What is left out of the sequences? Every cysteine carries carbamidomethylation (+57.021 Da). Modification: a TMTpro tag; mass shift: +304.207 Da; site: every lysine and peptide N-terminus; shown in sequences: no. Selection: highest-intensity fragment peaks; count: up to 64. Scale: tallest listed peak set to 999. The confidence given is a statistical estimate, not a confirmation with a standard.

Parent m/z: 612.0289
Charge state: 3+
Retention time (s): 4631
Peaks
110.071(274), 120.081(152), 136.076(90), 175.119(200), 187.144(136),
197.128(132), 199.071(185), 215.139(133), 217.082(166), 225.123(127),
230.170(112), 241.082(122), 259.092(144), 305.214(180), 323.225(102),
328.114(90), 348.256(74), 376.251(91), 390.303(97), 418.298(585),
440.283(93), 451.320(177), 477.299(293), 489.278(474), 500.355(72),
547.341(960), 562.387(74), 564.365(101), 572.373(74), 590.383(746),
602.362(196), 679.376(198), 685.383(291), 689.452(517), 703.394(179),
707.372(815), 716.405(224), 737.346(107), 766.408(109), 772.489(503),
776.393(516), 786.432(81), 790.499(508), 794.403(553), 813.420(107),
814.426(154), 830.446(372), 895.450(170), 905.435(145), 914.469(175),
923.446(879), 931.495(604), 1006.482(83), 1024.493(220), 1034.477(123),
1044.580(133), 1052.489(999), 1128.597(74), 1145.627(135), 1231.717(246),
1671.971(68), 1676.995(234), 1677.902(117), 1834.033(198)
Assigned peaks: 175.119 = y1, 489.278 = y5, 602.362 = y6, 716.405 = y7, 830.446 = y8, 931.495 = y9, 1044.580 = y10, 1145.627 = y11, 376.251 = b1, 477.299 = b2, 590.383 = b3, 689.452 = b4, 790.499 = b5, 813.420 = y8-NH3, 914.469 = y9-NH3, 1128.597 = y11-NH3, 572.373 = b3-H2O, 772.489 = b5-H2O, 348.256 = a1, 562.387 = a3, 305.214 = cleaved tag
Rank 1: ATLVTITNNIGSVAR
Est. probability: 99%
Formula: C73[13C]7H141N21[15N]2O25 | Error: +0.2 ppm | Intensity explained: 35% | Bonds covered: 11 of 14 | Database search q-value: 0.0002 | From protein: Pantothenate kinase 3 (Pank3, A6HDI7) | Residues: 292-306 | Stretches of unproven order: G11-A14

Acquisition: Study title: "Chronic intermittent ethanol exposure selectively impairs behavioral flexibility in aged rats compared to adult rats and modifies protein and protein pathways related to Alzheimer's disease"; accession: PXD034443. Source species: Rattus norvegicus. For digestion, trypsin was used. What were the spectra measured on? Q Exactive HF.